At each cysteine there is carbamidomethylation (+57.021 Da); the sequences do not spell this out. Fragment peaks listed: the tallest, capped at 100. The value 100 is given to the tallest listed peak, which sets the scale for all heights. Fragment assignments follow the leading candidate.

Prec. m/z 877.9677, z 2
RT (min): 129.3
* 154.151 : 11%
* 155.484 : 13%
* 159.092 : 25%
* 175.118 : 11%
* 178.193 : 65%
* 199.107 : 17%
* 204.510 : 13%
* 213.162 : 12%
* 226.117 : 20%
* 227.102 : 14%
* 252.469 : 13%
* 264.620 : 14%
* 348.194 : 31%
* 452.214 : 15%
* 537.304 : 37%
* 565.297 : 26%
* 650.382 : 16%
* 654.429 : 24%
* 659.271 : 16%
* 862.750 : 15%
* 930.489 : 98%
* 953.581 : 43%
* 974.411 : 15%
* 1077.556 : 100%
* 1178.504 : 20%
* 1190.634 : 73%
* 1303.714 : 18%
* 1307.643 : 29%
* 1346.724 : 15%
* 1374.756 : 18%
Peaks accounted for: 175.118: y1; 199.107: a2; 226.117: internal-GPA; 227.102: b2; 452.214: b5; 537.304: a6; 565.297: b6; 930.489: y8; 1077.556: y9; 1190.634: y10; 1303.714: y11; 1374.756: y12
Assignment: PEGPALLFPESELSIR
Confidence in the match: 90%
Share of listed intensity explained: 53% | Bond coverage: 7 of 15 | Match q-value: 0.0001 | From protein: Zinc transporter ZIP11 (SLC39A11, Q8N1S5) | Location: 127-142 | Taxon: Homo sapiens | Measured neutral mass: 1753.921 Da | Termini: one end was not made by the enzyme | Order not fixed by the main ion series: P1-E2, G3-P4, P9-I15

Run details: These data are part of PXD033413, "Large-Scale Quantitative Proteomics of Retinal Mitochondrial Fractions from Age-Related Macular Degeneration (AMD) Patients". The sample is from Homo sapiens. The sample: material: retinal pigment epithelium, organelle-enriched fraction; clinical group: no AMD (Minnesota Grading System stage 1). The peptides result from digestion with trypsin. Spectra were acquired on Orbitrap Fusion Lumos.